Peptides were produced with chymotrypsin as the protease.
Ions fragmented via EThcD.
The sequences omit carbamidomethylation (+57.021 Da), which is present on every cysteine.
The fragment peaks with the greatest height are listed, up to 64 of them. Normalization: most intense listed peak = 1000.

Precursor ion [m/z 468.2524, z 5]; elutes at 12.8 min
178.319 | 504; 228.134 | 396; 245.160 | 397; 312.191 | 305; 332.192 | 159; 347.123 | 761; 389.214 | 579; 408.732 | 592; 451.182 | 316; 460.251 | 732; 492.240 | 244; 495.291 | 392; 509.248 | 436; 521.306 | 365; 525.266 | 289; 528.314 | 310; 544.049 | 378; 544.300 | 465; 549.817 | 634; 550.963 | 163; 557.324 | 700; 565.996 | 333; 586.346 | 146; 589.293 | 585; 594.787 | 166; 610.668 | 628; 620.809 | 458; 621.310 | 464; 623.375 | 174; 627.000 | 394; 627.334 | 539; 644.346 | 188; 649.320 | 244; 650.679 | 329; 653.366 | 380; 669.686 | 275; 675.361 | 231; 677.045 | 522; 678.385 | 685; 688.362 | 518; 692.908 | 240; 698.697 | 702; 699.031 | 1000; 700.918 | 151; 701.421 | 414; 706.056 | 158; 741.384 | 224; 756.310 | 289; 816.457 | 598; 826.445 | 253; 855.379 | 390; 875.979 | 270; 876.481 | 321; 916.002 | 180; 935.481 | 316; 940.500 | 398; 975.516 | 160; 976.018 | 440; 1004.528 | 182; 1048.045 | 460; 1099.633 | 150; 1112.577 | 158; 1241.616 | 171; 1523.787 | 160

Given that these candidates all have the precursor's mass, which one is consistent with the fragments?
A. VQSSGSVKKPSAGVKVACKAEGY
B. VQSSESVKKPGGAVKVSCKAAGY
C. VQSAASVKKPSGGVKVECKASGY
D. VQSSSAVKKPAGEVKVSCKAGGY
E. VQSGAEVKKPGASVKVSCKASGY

Best fit: E
Matched ions (b, y, c and z): 8 for A, 8 for B, 13 for C, 7 for D and 33 for E.

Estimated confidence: 99%
Ion assignments: b2 at 228.134, c2 at 245.160, c3 at 332.192, c4 at 389.214, c8²⁺ at 408.732, c5 at 460.251, z9²⁺ at 492.240, c15³⁺ at 495.291, z5 at 509.248, c10²⁺ at 521.306, y5 at 525.266, c16³⁺ at 528.314, c11²⁺ at 549.817, z16³⁺ at 550.963, c17³⁺ at 557.324, c6 at 589.293, c18³⁺ at 610.668, z12²⁺ at 620.809, z12²⁺+i at 621.310, z18³⁺ at 627.000, z18³⁺+i at 627.334, z13²⁺ at 649.320, z19³⁺ at 650.679, c19³⁺ at 653.366, z20³⁺ at 669.686, c20³⁺ at 677.045, c14²⁺ at 678.385, c7 at 688.362, z21³⁺ at 698.697, z21³⁺+i at 699.031, c21³⁺ at 706.056, z22³⁺ at 741.384, z7 at 756.310, c8 at 816.457, z8 at 855.379, z19²⁺ at 975.516, z12+H at 1241.616, z15+H at 1523.787